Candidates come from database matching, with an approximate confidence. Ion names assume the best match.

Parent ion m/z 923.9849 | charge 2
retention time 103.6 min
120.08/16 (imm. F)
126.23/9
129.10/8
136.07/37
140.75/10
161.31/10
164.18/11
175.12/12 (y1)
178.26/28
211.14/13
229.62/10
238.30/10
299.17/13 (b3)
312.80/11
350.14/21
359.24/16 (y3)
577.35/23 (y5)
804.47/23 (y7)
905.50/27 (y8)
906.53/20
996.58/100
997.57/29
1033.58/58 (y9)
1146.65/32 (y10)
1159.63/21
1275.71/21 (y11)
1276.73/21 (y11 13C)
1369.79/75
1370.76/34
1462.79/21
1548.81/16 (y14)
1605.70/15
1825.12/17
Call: LGQSGEEIQTNLFAALR - 99%
PTMs: none; Matched intensity: 35%; Bonds covered: 9 of 16; Precursor neutral mass: 1845.955 Da; Residues the ladder does not order: L1-Q3, S4-E6, N11-L12, F13-A14, A15-L16

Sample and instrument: Sample conditions: organism: Saccharomyces cerevisiae. The peptides come from proteins digested with trypsin. Fragmentation mode: HCD.